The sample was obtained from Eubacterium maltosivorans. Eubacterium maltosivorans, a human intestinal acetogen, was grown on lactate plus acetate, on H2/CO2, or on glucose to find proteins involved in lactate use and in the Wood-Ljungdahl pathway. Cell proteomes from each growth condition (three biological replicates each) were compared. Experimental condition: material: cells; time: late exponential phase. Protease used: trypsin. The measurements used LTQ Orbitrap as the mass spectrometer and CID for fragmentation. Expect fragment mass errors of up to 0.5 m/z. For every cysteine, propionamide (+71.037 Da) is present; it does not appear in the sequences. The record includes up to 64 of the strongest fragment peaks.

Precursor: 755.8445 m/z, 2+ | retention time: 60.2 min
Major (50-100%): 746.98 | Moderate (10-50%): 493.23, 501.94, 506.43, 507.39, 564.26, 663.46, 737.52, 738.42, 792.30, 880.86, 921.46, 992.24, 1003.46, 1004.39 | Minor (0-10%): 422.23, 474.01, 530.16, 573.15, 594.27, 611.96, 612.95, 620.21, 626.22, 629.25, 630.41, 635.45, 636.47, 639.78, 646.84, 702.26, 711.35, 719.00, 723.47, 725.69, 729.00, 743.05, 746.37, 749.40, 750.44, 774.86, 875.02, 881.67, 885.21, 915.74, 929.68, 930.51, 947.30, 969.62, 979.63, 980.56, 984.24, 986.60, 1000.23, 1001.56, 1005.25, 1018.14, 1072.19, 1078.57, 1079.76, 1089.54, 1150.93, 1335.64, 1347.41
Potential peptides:
1. QENFAEEVAAQM(ox)K | 0.99
Mods: oxidation on M12 | Theoretical neutral mass: 1509.6770 Da | Mass error: -1.7 ppm | Bond coverage: 7 of 12 | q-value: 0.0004 | Protein's organism: Eubacterium maltosivorans | Residues the ladder does not order: Q1-F4, Q11-K13
Fragment matches:
* 422.23 = y3
* 493.23 = y4
* 564.26 = y5
* 573.15 = b5-NH3
* 663.46 = y6
* 702.26 = b6-NH3
* 746.98 = precursor-H2O++
* 792.30 = y7
* 921.46 = y8
* 947.30 = b8
* 992.24 = y9
* 1089.54 = b10